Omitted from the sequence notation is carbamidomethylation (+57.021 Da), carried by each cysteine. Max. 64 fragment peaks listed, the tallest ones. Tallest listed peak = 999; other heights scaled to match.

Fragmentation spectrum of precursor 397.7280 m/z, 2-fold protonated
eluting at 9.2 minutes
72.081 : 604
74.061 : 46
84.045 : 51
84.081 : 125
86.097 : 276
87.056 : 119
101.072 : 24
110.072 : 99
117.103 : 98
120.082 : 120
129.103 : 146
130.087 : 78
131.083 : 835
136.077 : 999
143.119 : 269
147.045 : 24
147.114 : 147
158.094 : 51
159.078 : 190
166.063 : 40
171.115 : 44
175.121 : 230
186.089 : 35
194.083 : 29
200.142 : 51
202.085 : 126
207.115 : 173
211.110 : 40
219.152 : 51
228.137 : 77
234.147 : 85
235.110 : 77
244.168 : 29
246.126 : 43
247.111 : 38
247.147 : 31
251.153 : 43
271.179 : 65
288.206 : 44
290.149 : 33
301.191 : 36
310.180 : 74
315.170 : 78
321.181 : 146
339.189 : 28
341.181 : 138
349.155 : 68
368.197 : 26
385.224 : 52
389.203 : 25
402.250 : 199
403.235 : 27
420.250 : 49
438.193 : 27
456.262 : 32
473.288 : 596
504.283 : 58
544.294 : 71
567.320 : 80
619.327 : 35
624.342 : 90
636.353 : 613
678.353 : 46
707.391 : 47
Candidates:
1) VQFVSSK 99%
Modifications: none; Chemical formula: C36H59N9O11; Calculated monoisotopic mass: 793.4334 Da; Cleavages seen: 5 of 6; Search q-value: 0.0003; Protein match: Protein FMP52, mitochondrial (FMP52, P40008); Location: 211-217; Residues whose order the peaks leave open: V1-Q2
Fragment matches:
72.081 : 604 immonium V
74.061 : 46 unknown
84.045 : 51 immonium Q-NH3
84.081 : 125 immonium K-NH3
86.097 : 276 unknown
87.056 : 119 unknown
101.072 : 24 immonium Q
110.072 : 99 unknown
117.103 : 98 unknown
120.082 : 120 immonium F
129.103 : 146 y1-H2O
130.087 : 78 y1-NH3
131.083 : 835 unknown
136.077 : 999 unknown
143.119 : 269 unknown
147.045 : 24 unknown
147.114 : 147 y1
158.094 : 51 unknown
159.078 : 190 unknown
166.063 : 40 unknown
171.115 : 44 unknown
175.121 : 230 unknown
186.089 : 35 unknown
194.083 : 29 unknown
200.142 : 51 a2
202.085 : 126 unknown
207.115 : 173 unknown
211.110 : 40 b2-NH3
219.152 : 51 unknown
228.137 : 77 b2
234.147 : 85 y2
235.110 : 77 unknown
244.168 : 29 unknown
246.126 : 43 unknown
247.111 : 38 unknown
247.147 : 31 unknown
251.153 : 43 unknown
271.179 : 65 unknown
288.206 : 44 unknown
290.149 : 33 unknown
301.191 : 36 unknown
310.180 : 74 unknown
315.170 : 78 unknown
321.181 : 146 y3
339.189 : 28 y6-H2O^2
341.181 : 138 unknown
349.155 : 68 unknown
368.197 : 26 unknown
385.224 : 52 unknown
389.203 : 25 unknown
402.250 : 199 unknown
403.235 : 27 unknown
420.250 : 49 y4
438.193 : 27 unknown
456.262 : 32 b4-H2O
473.288 : 596 unknown
504.283 : 58 unknown
544.294 : 71 unknown
567.320 : 80 y5
619.327 : 35 unknown
624.342 : 90 unknown
636.353 : 613 unknown
678.353 : 46 y6-NH3
707.391 : 47 unknown
Apparently also in the isolation window: SAYANLR (2+, m/z 397.72): b2 159.078, y1 175.121, y2 288.206, y3 402.250, y4 473.288, y5 636.353, y6 707.391

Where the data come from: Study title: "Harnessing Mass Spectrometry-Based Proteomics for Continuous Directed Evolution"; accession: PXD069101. Organism(s): Saccharomyces cerevisiae. Sample conditions: method: nano C18 LC, Orbitrap Fusion DDA, label-free. Protease: trypsin. Frag. method: HCD.